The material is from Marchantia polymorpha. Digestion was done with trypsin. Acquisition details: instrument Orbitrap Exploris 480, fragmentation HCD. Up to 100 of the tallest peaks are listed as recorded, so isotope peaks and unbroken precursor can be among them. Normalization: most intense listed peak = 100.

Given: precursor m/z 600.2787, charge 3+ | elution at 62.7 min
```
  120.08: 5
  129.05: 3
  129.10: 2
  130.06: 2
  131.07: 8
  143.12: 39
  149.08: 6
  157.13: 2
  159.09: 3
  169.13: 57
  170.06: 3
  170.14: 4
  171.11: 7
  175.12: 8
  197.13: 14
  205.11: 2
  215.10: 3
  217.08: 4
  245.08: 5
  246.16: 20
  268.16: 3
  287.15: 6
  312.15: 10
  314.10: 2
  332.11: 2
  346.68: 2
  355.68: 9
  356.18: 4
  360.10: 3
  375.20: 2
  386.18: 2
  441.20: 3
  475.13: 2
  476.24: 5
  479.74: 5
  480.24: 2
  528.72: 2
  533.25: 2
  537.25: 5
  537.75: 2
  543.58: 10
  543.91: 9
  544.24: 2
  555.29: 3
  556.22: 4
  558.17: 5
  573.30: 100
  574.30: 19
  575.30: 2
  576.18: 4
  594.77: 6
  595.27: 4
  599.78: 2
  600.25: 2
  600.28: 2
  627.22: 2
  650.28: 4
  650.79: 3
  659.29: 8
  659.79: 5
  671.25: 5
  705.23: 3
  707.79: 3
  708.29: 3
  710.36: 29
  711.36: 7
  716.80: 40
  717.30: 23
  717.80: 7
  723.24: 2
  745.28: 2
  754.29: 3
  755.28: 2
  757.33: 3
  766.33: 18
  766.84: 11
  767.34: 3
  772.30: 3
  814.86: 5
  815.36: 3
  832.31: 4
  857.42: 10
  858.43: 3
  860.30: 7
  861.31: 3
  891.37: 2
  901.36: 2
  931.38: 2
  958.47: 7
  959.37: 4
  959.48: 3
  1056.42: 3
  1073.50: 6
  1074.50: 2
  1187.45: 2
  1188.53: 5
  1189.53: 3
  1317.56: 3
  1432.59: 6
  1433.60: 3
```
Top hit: GLPVDEDDTFHPTEAR
Match confidence: confident, 99%
Intensity explained: 86%
Interpreted peaks:
y1: 175.12
y2: 246.16
y3: 375.20
y4: 476.24
y5: 573.30
y5^2: 287.15
y6: 710.36
y6^2: 355.68
y7: 857.42
y8: 958.47
y8^2: 479.74
y9: 1073.50
y9^2: 537.25
y10: 1188.53
y10^2: 594.77
y11: 1317.56
y11^2: 659.29
y12: 1432.59
y12^2: 716.80
y13^2: 766.33
y14^2: 814.86
y14^3: 543.58
b2: 171.11
b3: 268.16
y5-H2O: 555.29
y6-H2O^2: 346.68
y11-H2O^2: 650.28
y12-H2O^2: 707.79
y13-H2O^2: 757.33
a2: 143.12
parent^3: 600.28
int. PV-CO: 169.13
int. PV: 197.13
int. VD: 215.10
int. DT: 217.08
int. DE: 245.08
int. PVD: 312.15
int. DDT-H2O: 314.10
int. DDT: 332.11
int. DED: 360.10
int. TFH: 386.18
int. PVDE: 441.20
int. DEDD: 475.13
int. PVDED: 556.22
int. PVDEDD: 671.25
imm. F: 120.08
int. PV-CO M+1: 170.14
y6^2 M+1: 356.18
y8^2 M+1: 480.24
y9^2 M+1: 537.75
y14^3 M+1: 543.91
y14^3 M+2: 544.24
y5 M+1: 574.30
y5 M+2: 575.30
y10^2 M+1: 595.27
y11-H2O^2 M+1: 650.79
y11^2 M+1: 659.79
y6 M+1: 711.36
y12^2 M+1: 717.30
y12^2 M+2: 717.80
y13^2 M+1: 766.84
y13^2 M+2: 767.34
y14^2 M+1: 815.36
y7 M+1: 858.43
y8 M+1: 959.48
y9 M+1: 1074.50
y10 M+1: 1189.53
y12 M+1: 1433.60